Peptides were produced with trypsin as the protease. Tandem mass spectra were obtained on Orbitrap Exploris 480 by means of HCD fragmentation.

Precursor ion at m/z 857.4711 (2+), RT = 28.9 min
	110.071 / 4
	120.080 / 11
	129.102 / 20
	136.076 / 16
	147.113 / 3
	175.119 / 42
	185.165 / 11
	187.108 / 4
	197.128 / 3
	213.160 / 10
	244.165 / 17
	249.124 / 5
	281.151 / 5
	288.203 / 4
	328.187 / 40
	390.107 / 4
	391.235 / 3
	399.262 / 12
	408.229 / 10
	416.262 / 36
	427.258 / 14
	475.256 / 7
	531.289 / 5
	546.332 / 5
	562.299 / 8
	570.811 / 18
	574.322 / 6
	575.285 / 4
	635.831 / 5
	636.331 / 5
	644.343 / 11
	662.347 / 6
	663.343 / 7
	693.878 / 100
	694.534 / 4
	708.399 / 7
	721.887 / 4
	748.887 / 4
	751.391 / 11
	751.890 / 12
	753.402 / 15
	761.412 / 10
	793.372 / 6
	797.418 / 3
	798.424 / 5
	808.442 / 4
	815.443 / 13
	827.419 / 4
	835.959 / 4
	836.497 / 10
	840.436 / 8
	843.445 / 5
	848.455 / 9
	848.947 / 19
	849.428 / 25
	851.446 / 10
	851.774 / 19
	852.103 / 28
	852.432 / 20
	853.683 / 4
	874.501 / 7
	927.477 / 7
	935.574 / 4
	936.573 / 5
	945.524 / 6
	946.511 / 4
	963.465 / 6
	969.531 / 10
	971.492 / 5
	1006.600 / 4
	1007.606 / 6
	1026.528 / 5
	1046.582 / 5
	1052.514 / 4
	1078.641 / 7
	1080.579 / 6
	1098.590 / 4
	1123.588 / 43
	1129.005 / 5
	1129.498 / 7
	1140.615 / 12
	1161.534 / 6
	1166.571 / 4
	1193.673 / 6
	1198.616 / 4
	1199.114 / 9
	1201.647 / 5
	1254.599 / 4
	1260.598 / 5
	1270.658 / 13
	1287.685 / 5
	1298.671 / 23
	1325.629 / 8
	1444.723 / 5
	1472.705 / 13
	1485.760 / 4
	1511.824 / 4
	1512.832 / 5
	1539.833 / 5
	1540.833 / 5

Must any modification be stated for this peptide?
None.

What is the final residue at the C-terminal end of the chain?
R, arginine.

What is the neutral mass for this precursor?
1712.928 Da = 2 × (m/z − 1.00728).

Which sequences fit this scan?
VLDVFPVEQRDQIR
P(correct): 99%
Other contenders: none

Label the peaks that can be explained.
y11++ at 693.88; y9-NH3 at 1123.59; y1 at 175.12; b3 at 328.19; y3 at 416.26; b11 at 1298.67; p-NH3++ at 848.95; y9++ at 570.81; b4 at 427.26; y10-NH3 at 1270.66; y6 at 815.44; y9 at 1140.62; y12++ 13C at 751.89; a4 at 399.26; a2 at 185.17; y10++ at 644.34; immonium F at 120.08; y12++ at 751.39; b13-H2O++ at 761.41; b2 at 213.16; p-H2O++ at 848.46; y9-NH3++ at 562.30; internal-LDVF at 475.26; b5 at 574.32; a5 at 546.33; b13 13C at 1540.83; y6-NH3 at 798.42; y4 at 531.29; b13 at 1539.83; y8-NH3 at 1026.53; a13 13C at 1512.83; y10-NH3++ 13C at 636.33; y10-NH3++ at 635.83; y10 at 1287.69; y2 at 288.20; a13 at 1511.82; internal-PV at 197.13
Apparently also in the isolation window: ASIIEARVEPGTGSSATAIVESGTIR [z=3] - y6 at 662.35; y8 at 874.50; b9 at 969.53; y10 at 1046.58